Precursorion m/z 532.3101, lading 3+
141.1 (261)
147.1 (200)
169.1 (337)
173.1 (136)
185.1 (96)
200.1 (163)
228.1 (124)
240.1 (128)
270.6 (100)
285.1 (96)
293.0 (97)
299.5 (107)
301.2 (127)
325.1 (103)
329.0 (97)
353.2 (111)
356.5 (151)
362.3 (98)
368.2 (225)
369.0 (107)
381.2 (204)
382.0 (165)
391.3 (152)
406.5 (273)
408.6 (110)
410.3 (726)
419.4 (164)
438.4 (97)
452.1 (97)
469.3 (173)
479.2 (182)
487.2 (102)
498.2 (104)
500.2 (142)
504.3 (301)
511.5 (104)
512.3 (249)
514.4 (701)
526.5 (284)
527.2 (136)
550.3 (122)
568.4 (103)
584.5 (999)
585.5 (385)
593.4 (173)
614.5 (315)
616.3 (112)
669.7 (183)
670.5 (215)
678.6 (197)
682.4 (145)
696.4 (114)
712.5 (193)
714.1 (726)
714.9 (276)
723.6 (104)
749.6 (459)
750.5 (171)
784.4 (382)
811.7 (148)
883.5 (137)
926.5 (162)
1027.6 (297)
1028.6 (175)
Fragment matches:
141.1 a(2)
147.1 y(1)
169.1 b(2)
240.1 b(3)
368.2 b(4)
406.5 y(7)^2+
410.3 y(11)^3+
469.3 b(5)
487.2 y(4)
514.4 y(9)^2+
526.5 precursor-H2O^3+
550.3 b(6)-H2O
568.4 b(6)
584.5 y(5)
585.5 y(5) M+1
614.5 y(11)^2+
678.6 y(12)^2+
712.5 y(6)
714.1 y(13)^2+
749.6 y(14)^2+
784.4 b(8)
883.5 b(9)
926.5 y(8)
1027.6 y(9)
1028.6 y(9) M+1
Ranked matches:
1) PAAQTVTDVKPLNLK (99%)
Mods: none; Chemical formula: C71H123N19O22; Mass error: -0.3 ppm; Matched intensity: 59%; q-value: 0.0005; Source protein: SLH domain-containing protein (Ccel_3398, B8I1Q1); Position in protein: 225-239; Taxon: Ruminiclostridium cellulolyticum; Cleavage: one end was not made by the enzyme; Residues the ladder does not order: L12-L14

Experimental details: Cell pellets lysed in SDS/DTT buffer at 60 °C, TCA/acetone precipitation, filter-aided sample preparation with Trypsin/LysC digestion; 2D-LC-MS/MS, label-free, on an Orbitrap instrument. Sample conditions: organism: Ruminiclostridium cellulolyticum + Desulfovibrio vulgaris + Methanospirillum hungatei + Methanosaeta concilii; strain: H10 + Hildenborough + JF-1 + GP6; material: cells (quad-culture cell pellet); medium: modified VM medium with 10 g/L cellulose. The digesting enzyme was trypsin. Which instrument and fragmentation? LTQ Orbitrap Elite and HCD. MS2 resolution: low (0.5 m/z tolerance).